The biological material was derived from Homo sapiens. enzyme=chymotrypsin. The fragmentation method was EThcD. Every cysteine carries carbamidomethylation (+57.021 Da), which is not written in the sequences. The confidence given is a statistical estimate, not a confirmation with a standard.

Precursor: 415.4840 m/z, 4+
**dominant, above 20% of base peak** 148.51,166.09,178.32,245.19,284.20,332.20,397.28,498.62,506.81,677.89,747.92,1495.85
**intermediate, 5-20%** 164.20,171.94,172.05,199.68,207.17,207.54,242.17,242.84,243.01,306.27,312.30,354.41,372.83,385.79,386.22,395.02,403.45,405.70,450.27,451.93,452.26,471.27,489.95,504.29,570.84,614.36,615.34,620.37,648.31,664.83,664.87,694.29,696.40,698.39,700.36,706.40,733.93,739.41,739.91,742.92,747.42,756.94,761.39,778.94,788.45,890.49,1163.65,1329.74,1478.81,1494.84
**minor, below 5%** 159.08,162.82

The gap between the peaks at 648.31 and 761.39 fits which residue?
The separation is 113.08, consistent with leucine or isoleucine (L/I) at residue mass 113.08.

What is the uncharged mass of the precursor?
By the relation M = (m/z − 1.00728) × 4, M is 1657.907 Da.

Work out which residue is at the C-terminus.
F, that is, phenylalanine.

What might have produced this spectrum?
SARWPRKLQVDGVF (very strong)

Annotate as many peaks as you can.
b13³⁺ = 498.62 | y1 = 166.09 | c11²⁺ = 677.89 | c8²⁺ = 506.81 | c3 = 332.20 | c7²⁺ = 450.27 | z11²⁺ = 664.87 | z12²⁺ = 742.92 | c9²⁺ = 570.84 | c11³⁺ = 452.26 | c13³⁺ = 504.29 | z7 = 761.39 | z6 = 648.31 | c10²⁺ = 620.37 | c12²⁺ = 706.40 | b13²⁺ = 747.42 | c12³⁺ = 471.27 | c6²⁺ = 386.22 | z8+H = 890.49 | c5 = 615.34 | z11+H = 1329.74 | b2 = 159.08